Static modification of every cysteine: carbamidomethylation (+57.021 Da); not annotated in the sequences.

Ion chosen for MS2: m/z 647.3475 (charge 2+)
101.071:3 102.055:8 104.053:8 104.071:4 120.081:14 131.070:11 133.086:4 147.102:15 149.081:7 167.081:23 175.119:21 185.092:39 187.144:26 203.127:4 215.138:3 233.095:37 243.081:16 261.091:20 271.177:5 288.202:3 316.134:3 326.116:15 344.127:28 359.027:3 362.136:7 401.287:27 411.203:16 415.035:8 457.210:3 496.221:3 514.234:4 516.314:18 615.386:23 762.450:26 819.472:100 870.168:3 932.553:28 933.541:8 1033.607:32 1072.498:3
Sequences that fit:
- EMTLGFVDLLR (0.99)
Mods: none
Precursor mass error: +0.5 ppm
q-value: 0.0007
Observed mass: 1292.680 Da
Stretches of unproven order: E1-M2
Peak labels: 175.119: y1+; 288.202: y2+; 401.287: y3+; 516.314: y4+; 615.386: y5+; 762.450: y6+; 819.472: y7+; 932.553: y8+; 1033.607: y9+; 261.091: b2+; 362.136: b3+; 271.177: y2-NH3+; 243.081: b2-H2O+; 344.127: b3-H2O+; 457.210: b4-H2O+; 514.234: b5-H2O+; 102.055: a1+; 233.095: a2+; 187.144: TL-CO internal; 215.138: TL internal; 104.053: Imm-M; 120.081: Imm-F

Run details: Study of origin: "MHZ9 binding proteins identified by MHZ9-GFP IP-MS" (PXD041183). Sample organism: Oryza sativa. Recorded for this sample: material: etiolated seedlings; treatment: ethylene; dose: 10 μL/L; time: 8 h ethylene, 2-day-old seedlings; extract: GFP-Trap immunoprecipitation. Digested with trypsin. Spectra from Q Exactive.